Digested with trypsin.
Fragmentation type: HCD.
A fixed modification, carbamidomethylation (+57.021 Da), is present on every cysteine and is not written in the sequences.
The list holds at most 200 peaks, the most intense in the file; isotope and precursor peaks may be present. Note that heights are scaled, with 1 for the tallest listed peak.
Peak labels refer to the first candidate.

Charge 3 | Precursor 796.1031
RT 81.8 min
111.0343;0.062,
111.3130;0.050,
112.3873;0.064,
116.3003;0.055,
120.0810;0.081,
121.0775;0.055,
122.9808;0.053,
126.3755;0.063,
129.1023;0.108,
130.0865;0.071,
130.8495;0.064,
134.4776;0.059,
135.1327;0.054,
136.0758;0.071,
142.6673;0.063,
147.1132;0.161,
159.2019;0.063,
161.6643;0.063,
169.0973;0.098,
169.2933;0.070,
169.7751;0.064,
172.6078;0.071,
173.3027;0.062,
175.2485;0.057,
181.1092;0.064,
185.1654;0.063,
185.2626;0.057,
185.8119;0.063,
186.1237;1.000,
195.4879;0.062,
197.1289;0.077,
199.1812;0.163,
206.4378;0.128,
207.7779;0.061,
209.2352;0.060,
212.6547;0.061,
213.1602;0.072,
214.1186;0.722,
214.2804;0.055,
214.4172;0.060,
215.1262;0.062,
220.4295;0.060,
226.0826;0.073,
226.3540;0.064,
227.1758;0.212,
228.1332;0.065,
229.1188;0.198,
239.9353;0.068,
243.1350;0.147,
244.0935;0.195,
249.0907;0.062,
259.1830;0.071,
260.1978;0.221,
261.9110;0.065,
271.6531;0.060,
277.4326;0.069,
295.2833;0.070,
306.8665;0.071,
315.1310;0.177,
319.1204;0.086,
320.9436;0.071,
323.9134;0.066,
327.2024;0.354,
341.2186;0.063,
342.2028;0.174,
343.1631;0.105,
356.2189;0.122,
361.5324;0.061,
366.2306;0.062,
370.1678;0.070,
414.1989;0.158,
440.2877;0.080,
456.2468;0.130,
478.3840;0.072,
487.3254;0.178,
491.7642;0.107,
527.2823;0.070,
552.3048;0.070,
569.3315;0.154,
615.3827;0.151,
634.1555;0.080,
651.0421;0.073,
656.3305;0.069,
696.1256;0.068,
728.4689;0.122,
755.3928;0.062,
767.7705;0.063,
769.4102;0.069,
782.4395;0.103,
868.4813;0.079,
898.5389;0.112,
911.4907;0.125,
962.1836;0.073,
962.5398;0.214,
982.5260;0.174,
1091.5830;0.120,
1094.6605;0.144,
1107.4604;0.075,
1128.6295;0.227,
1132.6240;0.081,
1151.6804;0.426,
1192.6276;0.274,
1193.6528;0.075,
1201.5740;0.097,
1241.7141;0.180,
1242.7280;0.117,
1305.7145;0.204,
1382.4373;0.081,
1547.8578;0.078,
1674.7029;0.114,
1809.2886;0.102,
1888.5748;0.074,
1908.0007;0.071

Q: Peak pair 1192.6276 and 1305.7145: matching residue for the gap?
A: The interval measures 113.0869 and matches leucine or isoleucine (L/I), residue mass 113.0841.

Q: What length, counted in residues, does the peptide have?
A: Residue count: 21.

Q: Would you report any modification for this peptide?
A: Yes. What should be reported: oxidation on M15.

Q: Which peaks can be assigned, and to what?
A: 147.1132 y1 | 260.1978 y2 | 487.3254 y4 | 615.3827 y5 | 728.4689 y6 | 962.5398 y8 | 1091.5830 y9 | 1192.6276 y10 | 1305.7145 y11 | 214.1186 b2 | 327.2024 b3 | 440.2877 b4 | 569.3315 b5 | 782.4395 b7 | 911.4907 b8 | 982.5260 b9 | 129.1023 y1-H2O | 130.0865 y1-NH3 | 898.5389 y8-CH4SO | 1128.6295 y10-CH4SO | 1241.7141 y11-CH4SO | 552.3048 b5-NH3 | 186.1237 a2 | 1193.6528 p²⁺ | 315.1310 int. NEA | 341.2186 int. NLI | 342.2028 int. LEV | 343.1631 int. EVN | 356.2189 int. ILE | 414.1989 int. VNEA | 456.2468 int. LEVN | 1242.7280 y11-CH4SO 13C

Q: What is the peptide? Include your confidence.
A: NVILEVNEAVLTESM[Oxidation]IQNLIK (very high)

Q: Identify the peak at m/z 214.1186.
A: m/z 214.1186 represents b2, namely the first 2 residues (NV), charge 1+.